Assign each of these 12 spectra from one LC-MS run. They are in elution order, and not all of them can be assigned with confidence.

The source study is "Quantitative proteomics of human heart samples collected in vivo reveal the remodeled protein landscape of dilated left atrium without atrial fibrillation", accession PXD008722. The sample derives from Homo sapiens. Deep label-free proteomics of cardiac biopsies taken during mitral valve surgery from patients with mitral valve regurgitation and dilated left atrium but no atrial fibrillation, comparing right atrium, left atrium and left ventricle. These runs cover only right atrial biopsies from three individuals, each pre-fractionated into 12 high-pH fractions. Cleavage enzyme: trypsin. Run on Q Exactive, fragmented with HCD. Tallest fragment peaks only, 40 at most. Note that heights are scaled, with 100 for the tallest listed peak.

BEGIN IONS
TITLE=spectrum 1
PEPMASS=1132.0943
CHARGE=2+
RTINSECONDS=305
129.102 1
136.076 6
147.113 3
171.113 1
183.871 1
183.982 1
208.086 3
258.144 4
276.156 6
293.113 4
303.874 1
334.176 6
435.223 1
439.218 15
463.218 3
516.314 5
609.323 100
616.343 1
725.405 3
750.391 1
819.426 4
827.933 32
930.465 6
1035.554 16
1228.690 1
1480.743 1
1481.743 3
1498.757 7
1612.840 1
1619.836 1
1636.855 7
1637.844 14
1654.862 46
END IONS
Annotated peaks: -
Call: no confident match
Precursor neutral mass: 2262.174 Da

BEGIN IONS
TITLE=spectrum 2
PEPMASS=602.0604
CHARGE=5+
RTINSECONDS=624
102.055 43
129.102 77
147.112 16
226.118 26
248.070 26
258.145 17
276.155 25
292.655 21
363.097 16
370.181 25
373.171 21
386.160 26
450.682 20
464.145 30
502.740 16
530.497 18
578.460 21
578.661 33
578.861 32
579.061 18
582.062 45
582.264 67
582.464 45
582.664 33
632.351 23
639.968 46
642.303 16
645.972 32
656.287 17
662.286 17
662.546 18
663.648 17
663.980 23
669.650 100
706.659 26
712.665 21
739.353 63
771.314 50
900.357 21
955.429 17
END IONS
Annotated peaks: -
Call: no confident match
Precursor neutral mass: 3005.266 Da

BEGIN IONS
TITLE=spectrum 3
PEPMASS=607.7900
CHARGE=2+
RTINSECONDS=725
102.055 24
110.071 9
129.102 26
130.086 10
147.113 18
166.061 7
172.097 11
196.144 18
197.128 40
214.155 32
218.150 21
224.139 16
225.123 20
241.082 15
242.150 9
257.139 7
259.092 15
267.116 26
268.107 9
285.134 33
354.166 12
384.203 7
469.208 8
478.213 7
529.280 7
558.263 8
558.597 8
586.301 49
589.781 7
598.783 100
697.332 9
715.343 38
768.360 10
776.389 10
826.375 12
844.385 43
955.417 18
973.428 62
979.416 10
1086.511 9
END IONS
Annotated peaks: -
Call: unknown
Precursor neutral mass: 1213.565 Da

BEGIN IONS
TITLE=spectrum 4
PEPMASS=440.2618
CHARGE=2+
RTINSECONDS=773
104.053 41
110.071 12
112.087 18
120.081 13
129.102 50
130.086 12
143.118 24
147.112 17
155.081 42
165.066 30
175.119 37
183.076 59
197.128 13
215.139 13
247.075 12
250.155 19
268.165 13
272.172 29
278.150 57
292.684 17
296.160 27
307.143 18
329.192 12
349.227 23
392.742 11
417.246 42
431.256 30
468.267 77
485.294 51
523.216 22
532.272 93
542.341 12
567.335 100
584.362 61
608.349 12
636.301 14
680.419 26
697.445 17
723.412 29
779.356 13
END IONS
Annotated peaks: -
Call: unassigned
Precursor neutral mass: 878.509 Da

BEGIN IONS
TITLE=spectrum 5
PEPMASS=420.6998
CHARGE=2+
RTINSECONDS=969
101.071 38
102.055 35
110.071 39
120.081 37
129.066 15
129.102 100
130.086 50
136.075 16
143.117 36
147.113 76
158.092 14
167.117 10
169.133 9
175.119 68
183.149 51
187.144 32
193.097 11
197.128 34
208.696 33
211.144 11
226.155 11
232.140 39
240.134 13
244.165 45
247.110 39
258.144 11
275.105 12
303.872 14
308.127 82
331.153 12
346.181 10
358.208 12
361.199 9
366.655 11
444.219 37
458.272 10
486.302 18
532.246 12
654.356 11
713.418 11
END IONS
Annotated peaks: -
Call: no peptide assigned
Precursor neutral mass: 839.385 Da

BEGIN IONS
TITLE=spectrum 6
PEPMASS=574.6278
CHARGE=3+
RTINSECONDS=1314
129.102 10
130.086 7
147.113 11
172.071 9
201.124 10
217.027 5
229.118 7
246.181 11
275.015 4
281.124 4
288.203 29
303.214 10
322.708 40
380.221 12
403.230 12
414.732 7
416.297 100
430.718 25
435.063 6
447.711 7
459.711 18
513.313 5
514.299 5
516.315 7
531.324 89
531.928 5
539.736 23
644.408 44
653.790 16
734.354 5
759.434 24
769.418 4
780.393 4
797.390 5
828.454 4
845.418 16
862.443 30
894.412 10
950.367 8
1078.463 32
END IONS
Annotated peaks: -
Call: not identified
Precursor neutral mass: 1720.862 Da

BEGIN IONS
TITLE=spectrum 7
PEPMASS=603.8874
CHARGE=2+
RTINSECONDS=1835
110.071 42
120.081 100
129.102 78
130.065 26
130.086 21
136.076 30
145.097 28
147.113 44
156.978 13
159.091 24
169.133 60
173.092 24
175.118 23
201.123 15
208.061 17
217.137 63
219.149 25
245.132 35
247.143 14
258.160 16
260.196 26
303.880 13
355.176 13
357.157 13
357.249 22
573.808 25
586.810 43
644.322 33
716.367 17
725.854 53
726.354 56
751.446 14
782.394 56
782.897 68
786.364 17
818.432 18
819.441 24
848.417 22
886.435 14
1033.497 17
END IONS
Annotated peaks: -
Call: no peptide assigned
Precursor neutral mass: 1205.760 Da

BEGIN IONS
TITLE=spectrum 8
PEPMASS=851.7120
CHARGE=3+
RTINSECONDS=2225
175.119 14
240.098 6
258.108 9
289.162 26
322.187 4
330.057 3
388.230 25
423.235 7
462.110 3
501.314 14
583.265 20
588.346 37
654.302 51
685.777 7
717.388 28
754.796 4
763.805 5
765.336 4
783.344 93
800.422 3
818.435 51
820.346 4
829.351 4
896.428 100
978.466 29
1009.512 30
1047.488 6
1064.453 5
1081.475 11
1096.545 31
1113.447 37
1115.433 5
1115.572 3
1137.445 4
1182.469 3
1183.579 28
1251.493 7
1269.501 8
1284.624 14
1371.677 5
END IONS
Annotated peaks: -
Call: none found
Precursor neutral mass: 2552.114 Da

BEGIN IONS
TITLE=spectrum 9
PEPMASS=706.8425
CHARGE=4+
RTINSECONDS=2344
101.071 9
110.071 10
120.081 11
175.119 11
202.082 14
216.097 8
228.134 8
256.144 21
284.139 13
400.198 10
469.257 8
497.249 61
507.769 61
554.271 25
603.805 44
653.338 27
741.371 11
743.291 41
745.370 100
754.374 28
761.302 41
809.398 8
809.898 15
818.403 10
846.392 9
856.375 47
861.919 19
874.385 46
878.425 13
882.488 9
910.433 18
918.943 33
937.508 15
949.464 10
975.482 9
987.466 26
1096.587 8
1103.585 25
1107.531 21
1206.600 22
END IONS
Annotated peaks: -
Call: no confident match
Precursor neutral mass: 2823.341 Da

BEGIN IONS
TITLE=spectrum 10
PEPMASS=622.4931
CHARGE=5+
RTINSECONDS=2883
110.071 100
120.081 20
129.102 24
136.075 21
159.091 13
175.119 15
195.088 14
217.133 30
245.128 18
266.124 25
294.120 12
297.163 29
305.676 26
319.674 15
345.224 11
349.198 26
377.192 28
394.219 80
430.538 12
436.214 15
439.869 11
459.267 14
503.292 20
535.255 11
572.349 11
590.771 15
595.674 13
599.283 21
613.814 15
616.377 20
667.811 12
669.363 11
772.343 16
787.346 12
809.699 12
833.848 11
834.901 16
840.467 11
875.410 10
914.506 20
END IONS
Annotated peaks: -
Call: unknown
Precursor neutral mass: 3107.429 Da

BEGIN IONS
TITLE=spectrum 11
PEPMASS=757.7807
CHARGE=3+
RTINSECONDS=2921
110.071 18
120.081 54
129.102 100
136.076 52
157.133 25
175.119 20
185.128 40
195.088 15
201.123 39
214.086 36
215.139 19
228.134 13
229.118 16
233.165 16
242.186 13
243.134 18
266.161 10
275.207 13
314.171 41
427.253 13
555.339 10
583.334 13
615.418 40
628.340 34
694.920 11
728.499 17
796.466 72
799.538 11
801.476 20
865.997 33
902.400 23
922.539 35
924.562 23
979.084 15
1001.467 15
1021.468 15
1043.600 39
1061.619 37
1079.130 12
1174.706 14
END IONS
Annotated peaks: -
Call: no peptide assigned
Precursor neutral mass: 2270.320 Da

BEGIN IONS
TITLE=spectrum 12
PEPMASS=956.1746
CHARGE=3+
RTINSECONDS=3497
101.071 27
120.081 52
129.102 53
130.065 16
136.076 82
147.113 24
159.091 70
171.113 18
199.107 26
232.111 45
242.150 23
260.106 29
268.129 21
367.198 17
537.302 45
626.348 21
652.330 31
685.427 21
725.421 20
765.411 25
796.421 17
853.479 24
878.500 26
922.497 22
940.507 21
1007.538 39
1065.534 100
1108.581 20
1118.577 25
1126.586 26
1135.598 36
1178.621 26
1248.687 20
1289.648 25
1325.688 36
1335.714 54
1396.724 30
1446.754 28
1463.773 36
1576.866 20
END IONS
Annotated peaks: -
Call: no reliable match
Precursor neutral mass: 2865.502 Da